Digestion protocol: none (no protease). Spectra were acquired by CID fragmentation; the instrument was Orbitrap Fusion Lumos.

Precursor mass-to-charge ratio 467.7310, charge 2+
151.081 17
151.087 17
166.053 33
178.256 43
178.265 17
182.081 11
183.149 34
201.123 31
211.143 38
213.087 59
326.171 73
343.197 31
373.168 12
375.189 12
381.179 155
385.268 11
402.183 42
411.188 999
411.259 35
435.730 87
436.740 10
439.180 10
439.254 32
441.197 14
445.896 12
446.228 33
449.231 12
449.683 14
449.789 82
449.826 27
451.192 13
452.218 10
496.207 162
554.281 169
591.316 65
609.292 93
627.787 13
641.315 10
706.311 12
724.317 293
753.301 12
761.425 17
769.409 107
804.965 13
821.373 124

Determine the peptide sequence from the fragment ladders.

With m/z 467.7310 and charge 2+, the precursor has a neutral mass of 933.447 Da.

y series from the C-terminal end, starting value H2O + H+ (19.018):
y1 166.053: +147.035 = M(+15.99)
y3 381.179: +215.126 = a mass that would fit K + S
y4 496.207: +115.028 = D
y5 609.292: +113.085 = L/I
y6 724.317: +115.025 = D
y7 821.373: +97.056 = P
From the final y ion to the full peptide (MH+): 113.08 = L/I

b ladder, read from the N-terminal end, beginning with a proton (1.007):
b2 211.143: +210.136 = a mass that would fit L/I + P
b3 326.171: +115.028 = D
b4 439.254: +113.083 = L/I
b5 554.281: +115.027 = D
b6 641.315: +87.034 = S
b7 769.409: +128.094 = K
Spacing between the final b ion and MH+ minus water: 147.04 = M(+15.99)

Sequence matched: LPDIDSKM(ox) (theoretical mass 933.448 Da). The ladders do not distinguish L from I.

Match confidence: firm, 99%
Identified fragments: 411.188 (y7++), 724.317 (y6), 554.281 (b5), 496.207 (y4), 381.179 (y3), 821.373 (y7), 769.409 (b7), 609.292 (y5), 435.730 (precursor-CH4SO++), 326.171 (b3), 213.087 (PD internal), 402.183 (y7-H2O++), 211.143 (b2), 411.259 (a4), 183.149 (a2), 166.053 (y1), 439.254 (b4), 441.197 (PDID internal), 706.311 (y6-H2O), 641.315 (b6)